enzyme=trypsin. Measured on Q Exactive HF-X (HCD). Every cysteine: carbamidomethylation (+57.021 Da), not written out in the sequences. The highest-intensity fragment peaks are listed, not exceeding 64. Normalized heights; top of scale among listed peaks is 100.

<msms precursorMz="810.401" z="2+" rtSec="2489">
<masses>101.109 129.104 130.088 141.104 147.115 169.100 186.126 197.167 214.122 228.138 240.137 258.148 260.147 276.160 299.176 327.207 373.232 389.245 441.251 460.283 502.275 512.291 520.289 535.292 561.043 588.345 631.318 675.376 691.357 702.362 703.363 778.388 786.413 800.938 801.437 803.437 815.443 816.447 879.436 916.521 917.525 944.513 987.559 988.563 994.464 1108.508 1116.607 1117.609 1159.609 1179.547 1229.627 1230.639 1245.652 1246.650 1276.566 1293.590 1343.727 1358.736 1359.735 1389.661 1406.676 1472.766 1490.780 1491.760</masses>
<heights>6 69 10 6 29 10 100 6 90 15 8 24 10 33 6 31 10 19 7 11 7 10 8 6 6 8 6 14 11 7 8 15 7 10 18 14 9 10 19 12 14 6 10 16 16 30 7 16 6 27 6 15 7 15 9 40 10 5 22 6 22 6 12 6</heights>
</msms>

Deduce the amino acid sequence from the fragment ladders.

At charge 2+, a precursor m/z of 810.401 gives a neutral mass of 1618.787 Da.

The y series goes from the C-terminus, and its starting value is water plus a proton (19.018):
y1 147.115: +128.097 = K
y2 276.160: +129.045 = E
y3 389.245: +113.085 = L/I
y4 520.289: +131.044 = M
y6 691.357: +171.068 = a mass that would fit G + N
y7 778.388: +87.031 = S
y8 879.436: +101.048 = T
y9 994.464: +115.028 = D
y10 1108.508: +114.044 = N
y11 1179.547: +71.039 = A
y12 1293.590: +114.043 = N
y13 1406.676: +113.086 = L/I
Subtract the last y ion from the whole peptide (MH+): 213.12 = a mass that would fit G + R, or N + V

Stepping through the b ions from the N-terminus, beginning from a proton (1.007):
b2 214.122: +213.115 = a mass that would fit G + R, or N + V
b3 327.207: +113.085 = L/I
b4 441.251: +114.044 = N
b5 512.291: +71.040 = A

What the steps support is [213.115 Da]LNANDTS[171.068 Da]MLEK; they leave the rest open. L is written for L/I.

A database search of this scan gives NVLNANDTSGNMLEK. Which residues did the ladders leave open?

- NV: calculated 213.111, observed 213.115
- GN: calculated 171.064, observed 171.068
The peptide's calculated mass is 1618.762 Da.

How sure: high
Ions assigned:
imm(K): 101.109
y1-H2O: 129.104
y1-NH3: 130.088
y1: 147.115
a2: 186.126
b2: 214.122
internal-LN: 228.138
y2-H2O: 258.148
y2: 276.160
internal-LNA: 299.176
b3: 327.207
y3: 389.245
b4: 441.251
y4-H2O: 502.275
b5: 512.291
y4: 520.289
y6: 691.357
y7: 778.388
y8: 879.436
y9: 994.464
y10: 1108.508
y11: 1179.547
y12-NH3: 1276.566
y12: 1293.590
y13-NH3: 1389.661
y13: 1406.676